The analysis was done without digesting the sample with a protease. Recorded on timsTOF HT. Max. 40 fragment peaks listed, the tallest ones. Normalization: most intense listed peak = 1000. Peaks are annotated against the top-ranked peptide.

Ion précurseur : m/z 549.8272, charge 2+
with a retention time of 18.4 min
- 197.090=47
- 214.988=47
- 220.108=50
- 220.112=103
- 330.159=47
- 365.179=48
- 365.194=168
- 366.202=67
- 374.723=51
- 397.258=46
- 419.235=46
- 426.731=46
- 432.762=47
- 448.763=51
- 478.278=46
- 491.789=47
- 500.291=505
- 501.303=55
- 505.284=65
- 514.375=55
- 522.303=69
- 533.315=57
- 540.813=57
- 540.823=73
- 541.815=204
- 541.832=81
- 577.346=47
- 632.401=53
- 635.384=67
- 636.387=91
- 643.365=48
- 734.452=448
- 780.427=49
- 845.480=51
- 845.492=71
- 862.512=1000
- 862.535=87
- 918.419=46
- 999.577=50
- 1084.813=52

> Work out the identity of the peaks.
y7+ = 862.512; y8++ = 500.291; y6+ = 734.452; b3+ = 365.194; p-H2O++ = 540.823; y7-NH3+ = 845.492; y4+ = 522.303; y5+ = 635.384; y4-NH3+ = 505.284; b7++ = 448.763; y8+ = 999.577; b5+ = 577.346; internal HQVL = 478.278

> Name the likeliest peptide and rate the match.
VHQVLYRAL [99%]

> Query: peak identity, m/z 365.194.
Peak m/z 365.194 -> b3+: the first 3 residues (VHQ), charge 1+.

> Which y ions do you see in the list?
y4, y5, y6, y7 and y8.

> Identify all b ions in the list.
b3, b5 and b7.